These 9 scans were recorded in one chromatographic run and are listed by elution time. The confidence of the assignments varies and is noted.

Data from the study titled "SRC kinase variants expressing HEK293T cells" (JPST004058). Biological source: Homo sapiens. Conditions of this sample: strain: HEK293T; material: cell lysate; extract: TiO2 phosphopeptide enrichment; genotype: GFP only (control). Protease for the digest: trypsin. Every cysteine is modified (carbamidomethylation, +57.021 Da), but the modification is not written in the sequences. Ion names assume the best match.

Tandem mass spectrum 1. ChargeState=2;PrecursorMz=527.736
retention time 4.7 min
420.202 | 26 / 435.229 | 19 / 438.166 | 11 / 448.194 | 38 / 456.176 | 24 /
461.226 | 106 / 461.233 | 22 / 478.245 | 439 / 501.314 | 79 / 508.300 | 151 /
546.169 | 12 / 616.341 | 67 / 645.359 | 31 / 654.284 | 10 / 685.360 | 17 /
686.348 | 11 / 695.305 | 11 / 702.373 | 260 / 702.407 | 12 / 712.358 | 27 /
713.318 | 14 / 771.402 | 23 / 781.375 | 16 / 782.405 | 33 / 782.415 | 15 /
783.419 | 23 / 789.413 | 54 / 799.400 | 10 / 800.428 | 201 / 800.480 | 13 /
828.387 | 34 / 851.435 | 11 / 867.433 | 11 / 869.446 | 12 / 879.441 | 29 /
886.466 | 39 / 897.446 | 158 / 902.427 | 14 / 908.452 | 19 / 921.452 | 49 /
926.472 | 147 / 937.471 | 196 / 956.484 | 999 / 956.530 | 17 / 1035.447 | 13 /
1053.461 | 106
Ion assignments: y4 at 501.314, y5 +D at 616.341, y7 +PS at 800.428, y6-H2O at 685.360, y6-NH3 at 686.348, y7-H2O at 782.415, y8-H3PO4 at 869.446, y8-H3PO4++ at 435.229, b5-H3PO4 at 456.176, b7-H3PO4 at 713.318
Likeliest peptide: SS[Phospho]PSDTRPK
Match probability: 0.85
Next best: S[Phospho]SPSDTRPK [0.05]
Same sequence; the site is what is uncertain.
Calculated monoisotopic mass: 1053.4492 Da
Bonds covered: 3 of 8
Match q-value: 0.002
Order taken from the database: S1-S2, P3-S4, T6-K9

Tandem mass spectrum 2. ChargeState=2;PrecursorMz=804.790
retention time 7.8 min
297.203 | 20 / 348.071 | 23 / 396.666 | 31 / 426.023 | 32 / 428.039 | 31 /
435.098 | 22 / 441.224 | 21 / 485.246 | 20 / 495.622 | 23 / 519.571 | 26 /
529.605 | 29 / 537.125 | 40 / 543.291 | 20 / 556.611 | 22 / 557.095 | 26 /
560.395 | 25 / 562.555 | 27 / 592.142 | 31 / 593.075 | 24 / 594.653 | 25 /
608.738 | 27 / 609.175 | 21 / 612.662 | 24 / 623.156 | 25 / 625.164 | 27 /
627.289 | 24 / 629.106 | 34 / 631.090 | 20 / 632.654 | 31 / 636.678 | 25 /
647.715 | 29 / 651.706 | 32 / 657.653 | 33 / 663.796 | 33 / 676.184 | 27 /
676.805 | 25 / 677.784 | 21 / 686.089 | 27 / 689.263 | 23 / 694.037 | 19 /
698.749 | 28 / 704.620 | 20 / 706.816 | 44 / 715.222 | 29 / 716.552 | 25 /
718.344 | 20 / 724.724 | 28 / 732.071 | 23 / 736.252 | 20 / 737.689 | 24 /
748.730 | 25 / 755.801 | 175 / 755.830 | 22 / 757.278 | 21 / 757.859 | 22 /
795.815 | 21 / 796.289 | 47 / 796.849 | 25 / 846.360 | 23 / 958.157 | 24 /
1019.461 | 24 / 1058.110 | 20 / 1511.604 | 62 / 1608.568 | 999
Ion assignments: y8 at 846.360, b5-H3PO4 at 441.224, b13-NH3++ at 651.706, precursor-H3PO4++ at 755.801, precursor-NH3++ at 796.289, precursor at 1608.568
Likeliest peptide: RGSAS[Phospho]GS[Phospho]EPAGDSDR
Match probability: 0.20
Next best: RGS[Phospho]ASGS[Phospho]EPAGDSDR [0.15]; RGSAS[Phospho]GSEPAGDS[Phospho]DR [0.05]; RGSASGS[Phospho]EPAGDS[Phospho]DR [0.05]; none of these [0.55]
Same sequence; the site is what is uncertain.

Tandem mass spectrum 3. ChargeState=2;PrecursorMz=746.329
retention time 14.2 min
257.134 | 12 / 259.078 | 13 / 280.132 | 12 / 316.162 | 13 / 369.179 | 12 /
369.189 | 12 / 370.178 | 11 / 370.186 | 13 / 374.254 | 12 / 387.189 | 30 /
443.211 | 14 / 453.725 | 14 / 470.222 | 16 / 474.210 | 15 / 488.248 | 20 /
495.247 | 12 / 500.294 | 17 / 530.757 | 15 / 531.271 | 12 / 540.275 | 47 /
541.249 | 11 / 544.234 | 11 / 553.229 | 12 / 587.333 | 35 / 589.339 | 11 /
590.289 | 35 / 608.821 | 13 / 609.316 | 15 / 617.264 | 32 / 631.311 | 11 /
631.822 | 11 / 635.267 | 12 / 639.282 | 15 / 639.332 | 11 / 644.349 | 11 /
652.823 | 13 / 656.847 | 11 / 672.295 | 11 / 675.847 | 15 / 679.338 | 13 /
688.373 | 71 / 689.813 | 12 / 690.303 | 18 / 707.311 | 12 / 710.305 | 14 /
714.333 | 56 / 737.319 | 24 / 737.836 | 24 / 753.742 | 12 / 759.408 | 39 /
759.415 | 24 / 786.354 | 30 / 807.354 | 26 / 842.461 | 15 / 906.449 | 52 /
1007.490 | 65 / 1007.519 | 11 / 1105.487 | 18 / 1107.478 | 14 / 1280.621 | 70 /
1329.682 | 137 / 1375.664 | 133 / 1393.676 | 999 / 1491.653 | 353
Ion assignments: y3 +ARK at 374.254, y4 +S[Phospho] at 541.249, y7 +TSG at 786.354, y10 +TM[Oxidation]A at 1105.487, y10++ at 553.229, y12++ +TA at 639.282, y13++ +T at 689.813, b4 at 387.189, b6 +TM[Oxidation] at 635.267, b8 +AT at 807.354, y5-H3PO4 at 500.294, y6-H3PO4 at 587.333, y7-H3PO4 at 688.373, y8-H3PO4 at 759.408, y9-H3PO4 at 906.449, y9-H3PO4++ at 453.725, y10-H3PO4 at 1007.490, y10-H2O++ at 544.234, y12-H3PO4++ at 590.289, y13-H3PO4 at 1280.621, b4-H2O at 369.179, b5-H2O at 470.222, b6-H2O at 617.264, precursor-CH4SO++ at 714.333, precursor-H2O++ at 737.319, precursor at 1491.653
Likeliest peptide: [Acetyl]-ATTATM[Oxidation]ATSGS[Phospho]ARK
Match probability: 0.95
Calculated monoisotopic mass: 1490.6436 Da
Bonds covered: 8 of 13
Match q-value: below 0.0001
Order taken from the database: T3-A4, T5-M6, S9-G10, A12-K14

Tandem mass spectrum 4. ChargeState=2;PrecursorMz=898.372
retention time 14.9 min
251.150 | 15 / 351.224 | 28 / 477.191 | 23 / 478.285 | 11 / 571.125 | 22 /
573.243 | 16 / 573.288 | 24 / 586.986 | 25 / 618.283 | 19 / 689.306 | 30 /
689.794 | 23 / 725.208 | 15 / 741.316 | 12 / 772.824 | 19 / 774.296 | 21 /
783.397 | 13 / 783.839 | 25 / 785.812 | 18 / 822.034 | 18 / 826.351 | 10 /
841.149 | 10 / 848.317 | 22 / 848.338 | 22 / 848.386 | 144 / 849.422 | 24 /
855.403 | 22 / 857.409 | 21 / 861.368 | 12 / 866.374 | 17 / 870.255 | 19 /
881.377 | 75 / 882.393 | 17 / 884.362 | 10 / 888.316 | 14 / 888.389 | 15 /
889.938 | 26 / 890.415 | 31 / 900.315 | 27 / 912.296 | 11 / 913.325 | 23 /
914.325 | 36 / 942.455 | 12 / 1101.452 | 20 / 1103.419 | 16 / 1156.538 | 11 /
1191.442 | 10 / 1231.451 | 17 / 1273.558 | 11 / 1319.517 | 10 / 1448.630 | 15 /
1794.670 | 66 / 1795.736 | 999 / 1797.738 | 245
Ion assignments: y5 at 573.288, y11 at 1231.451, b2 +IH at 251.150, b4 +VQ at 478.285, precursor at 1795.736
Likeliest peptide: IHVQSSS[Phospho]DSSDEPAEK
Match probability: 0.25
Next best: IHVQSSSDS[Phospho]SDEPAEK [0.20]; IHVQSSSDSS[Phospho]DEPAEK [0.20]; IHVQSS[Phospho]SDSSDEPAEK [0.20]; none of these [0.15]
Same sequence; the site is what is uncertain.

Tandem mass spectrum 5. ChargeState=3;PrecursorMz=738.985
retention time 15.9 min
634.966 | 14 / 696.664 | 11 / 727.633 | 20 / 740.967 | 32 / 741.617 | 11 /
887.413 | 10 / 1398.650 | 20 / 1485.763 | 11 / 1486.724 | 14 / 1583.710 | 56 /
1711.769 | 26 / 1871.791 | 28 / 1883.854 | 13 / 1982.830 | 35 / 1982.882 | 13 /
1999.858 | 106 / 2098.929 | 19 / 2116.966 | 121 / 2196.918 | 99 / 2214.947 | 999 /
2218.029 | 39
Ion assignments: y14 at 1583.710, y15 +Q at 1711.769, y16 +C at 1871.791, y17 +Q at 1999.858, y16-H3PO4++ at 887.413, y17-NH3 at 1982.830, precursor at 2214.947
Likeliest peptide: SQQCQGNELTRPSAS[Phospho]SQEK
Match probability: 0.20
Next best: SQQCQGNELTRPSASS[Phospho]QEK [0.20]; SQQCQGNELTRPS[Phospho]ASSQEK [0.15]; SQQCQGNELT[Phospho]RPSASSQEK [0.05]; none of these [0.40]
Same sequence; the site is what is uncertain.

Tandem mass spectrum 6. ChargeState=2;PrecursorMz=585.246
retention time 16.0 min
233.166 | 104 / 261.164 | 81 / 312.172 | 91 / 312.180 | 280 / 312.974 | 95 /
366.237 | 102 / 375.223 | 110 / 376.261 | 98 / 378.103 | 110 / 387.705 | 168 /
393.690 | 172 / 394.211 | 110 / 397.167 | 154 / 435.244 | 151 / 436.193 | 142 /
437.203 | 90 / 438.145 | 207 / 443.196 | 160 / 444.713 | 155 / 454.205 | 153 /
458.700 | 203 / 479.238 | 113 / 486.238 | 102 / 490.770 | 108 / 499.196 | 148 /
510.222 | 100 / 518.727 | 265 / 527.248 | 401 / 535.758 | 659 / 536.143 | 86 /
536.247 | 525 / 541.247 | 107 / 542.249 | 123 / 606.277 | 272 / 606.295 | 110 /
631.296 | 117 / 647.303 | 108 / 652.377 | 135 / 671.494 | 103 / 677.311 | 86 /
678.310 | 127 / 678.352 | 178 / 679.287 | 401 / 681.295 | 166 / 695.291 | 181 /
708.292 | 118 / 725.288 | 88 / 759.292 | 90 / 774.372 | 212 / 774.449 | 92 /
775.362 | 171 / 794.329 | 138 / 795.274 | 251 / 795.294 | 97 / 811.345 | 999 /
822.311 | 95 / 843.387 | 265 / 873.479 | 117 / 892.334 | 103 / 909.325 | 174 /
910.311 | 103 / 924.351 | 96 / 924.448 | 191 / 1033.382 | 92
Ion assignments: y2 +HR at 312.180, y4 +ND at 541.247, y6 +SS[Phospho] at 795.274, y7 +N at 909.325, b2 +FL at 261.164, y7-H3PO4 at 811.345, a2 at 233.166, precursor-H3PO4++ at 536.247
Likeliest peptide: FLNSS[Phospho]NDHR
Match probability: 0.65
Next best: FLNS[Phospho]SNDHR [0.30]
Same sequence; the site is what is uncertain.

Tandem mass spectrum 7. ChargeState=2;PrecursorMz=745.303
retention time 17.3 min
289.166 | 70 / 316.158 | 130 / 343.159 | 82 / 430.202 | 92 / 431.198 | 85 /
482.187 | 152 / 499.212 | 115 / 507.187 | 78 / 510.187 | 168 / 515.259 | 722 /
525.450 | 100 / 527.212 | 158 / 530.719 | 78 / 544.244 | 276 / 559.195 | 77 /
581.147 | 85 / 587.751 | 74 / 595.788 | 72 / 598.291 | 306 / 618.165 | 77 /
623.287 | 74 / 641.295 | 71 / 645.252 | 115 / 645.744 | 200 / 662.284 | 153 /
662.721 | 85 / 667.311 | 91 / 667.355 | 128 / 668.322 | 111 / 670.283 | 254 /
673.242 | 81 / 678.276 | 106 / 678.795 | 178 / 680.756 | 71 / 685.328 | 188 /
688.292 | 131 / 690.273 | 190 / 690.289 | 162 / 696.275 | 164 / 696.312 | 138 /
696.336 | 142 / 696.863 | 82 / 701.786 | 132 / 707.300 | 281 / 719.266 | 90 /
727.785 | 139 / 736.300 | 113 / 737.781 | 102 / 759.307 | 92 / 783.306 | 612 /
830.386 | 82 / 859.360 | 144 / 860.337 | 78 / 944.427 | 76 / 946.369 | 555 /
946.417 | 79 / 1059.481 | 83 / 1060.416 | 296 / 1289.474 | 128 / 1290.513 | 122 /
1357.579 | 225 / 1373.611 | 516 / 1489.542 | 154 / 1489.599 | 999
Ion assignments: y4 at 515.259, y5 +T[Phospho] at 696.275, y6 +S at 783.306, y7 +Y at 946.369, y8 +N at 1060.416, y8++ at 530.719, y10 +DN at 1289.474, y10++ at 645.252, y11++ +L at 701.786, b5 at 544.244, b6 +Y at 707.300, y5-H3PO4 at 598.291, y6-H3PO4 at 685.328, b5-NH3 at 527.212, b6-NH3 at 690.273, precursor-H3PO4++ at 696.312, precursor-H2O++ at 736.300, precursor at 1489.599, int(DNNY) at 507.187
Likeliest peptide: SLDNNYST[Phospho]PNER
Match probability: 0.99
Calculated monoisotopic mass: 1488.5882 Da
Bonds covered: 7 of 11
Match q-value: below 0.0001
Order taken from the database: D3-N4, P9-R12

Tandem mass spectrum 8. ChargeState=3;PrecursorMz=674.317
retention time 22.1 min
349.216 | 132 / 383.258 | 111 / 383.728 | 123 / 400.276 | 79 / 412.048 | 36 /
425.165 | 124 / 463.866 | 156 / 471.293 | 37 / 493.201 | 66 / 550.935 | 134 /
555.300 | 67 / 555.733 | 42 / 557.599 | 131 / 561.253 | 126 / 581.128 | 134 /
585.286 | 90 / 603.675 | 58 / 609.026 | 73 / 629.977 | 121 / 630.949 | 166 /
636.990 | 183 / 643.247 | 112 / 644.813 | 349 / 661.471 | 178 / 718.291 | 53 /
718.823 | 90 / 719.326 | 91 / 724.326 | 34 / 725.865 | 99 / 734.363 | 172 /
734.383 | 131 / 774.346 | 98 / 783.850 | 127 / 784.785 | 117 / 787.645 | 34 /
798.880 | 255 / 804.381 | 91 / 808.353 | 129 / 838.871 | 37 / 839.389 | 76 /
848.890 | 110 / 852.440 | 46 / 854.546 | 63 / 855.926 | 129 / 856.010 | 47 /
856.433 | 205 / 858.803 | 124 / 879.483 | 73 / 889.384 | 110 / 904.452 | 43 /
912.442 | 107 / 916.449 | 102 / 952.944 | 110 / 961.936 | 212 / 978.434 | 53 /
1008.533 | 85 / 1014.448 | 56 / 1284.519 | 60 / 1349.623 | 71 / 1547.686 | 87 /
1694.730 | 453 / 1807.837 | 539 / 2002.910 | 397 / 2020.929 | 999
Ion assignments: y13 at 1349.623, y14++ +S at 718.823, y16 +EE at 1694.730, y17 +L at 1807.837, b5 at 585.286, b17++ at 889.384, y9-H3PO4 at 879.483, y10-H3PO4 at 1008.533, y15-H2O at 1547.686, y15-H3PO4++ at 734.363, y15-H2O++ at 774.346, y16-H3PO4++ at 798.880, y16-H2O++ at 838.871, y18-H3PO4++ at 912.442, precursor at 2020.929, y14++ isotope at 719.326
Likeliest peptide: VNLEESSGVENS[Phospho]PAGARPK
Match probability: 0.98
Calculated monoisotopic mass: 2019.9263 Da
Bonds covered: 5 of 18
Order taken from the database: V1-N2, S7-R17, P18-K19

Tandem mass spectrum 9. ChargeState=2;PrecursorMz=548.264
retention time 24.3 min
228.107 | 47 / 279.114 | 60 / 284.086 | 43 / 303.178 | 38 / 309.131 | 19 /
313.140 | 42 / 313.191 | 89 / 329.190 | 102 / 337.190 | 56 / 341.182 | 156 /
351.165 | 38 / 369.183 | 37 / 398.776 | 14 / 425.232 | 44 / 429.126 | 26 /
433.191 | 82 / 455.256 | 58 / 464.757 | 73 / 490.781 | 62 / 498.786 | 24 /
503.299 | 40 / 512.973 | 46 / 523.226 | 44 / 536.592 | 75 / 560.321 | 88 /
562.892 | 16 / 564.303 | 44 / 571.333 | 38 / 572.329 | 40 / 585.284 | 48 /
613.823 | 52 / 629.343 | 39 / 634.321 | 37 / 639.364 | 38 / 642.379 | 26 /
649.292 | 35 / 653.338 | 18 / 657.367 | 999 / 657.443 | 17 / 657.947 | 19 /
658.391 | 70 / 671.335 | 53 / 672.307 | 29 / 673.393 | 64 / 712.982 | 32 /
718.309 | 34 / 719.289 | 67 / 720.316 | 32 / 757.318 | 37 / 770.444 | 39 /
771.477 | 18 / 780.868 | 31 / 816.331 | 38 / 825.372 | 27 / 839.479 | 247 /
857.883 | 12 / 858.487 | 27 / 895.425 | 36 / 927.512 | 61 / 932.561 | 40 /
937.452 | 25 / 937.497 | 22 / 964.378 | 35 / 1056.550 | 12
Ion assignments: y2 +QR at 303.178, y4 +SL at 503.299, y5 +G at 560.321, y6 +P at 657.367, y6++ at 329.190, y7 +L at 770.444, y8 +S[Phospho] at 937.452, y6-H2O at 639.364, y8-H3PO4 at 839.479, b4-H3PO4 at 341.182
Likeliest peptide: ASS[Phospho]LPGSLQR
Match probability: 0.98
Calculated monoisotopic mass: 1094.5121 Da
Bonds covered: 6 of 9
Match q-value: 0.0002
Order taken from the database: A1-S2, S7-L8, Q9-R10